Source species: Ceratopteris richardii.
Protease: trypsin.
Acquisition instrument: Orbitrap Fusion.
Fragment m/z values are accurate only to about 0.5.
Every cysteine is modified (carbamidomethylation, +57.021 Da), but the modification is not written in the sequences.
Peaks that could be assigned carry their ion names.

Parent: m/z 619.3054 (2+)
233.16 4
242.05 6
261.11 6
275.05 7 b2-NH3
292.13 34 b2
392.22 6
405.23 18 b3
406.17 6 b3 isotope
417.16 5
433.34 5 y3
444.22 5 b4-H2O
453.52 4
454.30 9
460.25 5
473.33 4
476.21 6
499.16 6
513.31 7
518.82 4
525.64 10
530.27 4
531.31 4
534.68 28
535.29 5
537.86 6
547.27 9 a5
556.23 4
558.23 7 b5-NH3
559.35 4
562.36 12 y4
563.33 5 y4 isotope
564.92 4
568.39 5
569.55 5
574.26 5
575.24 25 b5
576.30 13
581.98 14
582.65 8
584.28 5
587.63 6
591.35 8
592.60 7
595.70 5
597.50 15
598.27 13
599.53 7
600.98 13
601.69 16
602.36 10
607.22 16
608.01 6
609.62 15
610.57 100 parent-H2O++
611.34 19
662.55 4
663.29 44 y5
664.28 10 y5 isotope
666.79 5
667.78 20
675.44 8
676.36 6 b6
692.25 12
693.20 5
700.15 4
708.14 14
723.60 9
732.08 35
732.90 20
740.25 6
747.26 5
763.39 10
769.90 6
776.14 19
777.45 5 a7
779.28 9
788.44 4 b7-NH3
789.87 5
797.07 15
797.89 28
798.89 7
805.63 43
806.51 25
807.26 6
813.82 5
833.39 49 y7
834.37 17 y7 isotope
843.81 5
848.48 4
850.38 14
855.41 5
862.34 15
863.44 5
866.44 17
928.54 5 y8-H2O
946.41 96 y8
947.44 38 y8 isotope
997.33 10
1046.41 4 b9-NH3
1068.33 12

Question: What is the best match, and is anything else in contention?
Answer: YQLGITEEER
Conf.: secure, 99%

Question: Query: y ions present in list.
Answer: y3, y4, y5, y7 and y8.

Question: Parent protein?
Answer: Peptidase M16C associated domain-containing protein (KP509_22G008200, A0A8T2S2I4), residues 1013 to 1022; the same sequence is also encoded elsewhere (other genes: 5).

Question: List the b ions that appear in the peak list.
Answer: b2, b3, b5 and b6.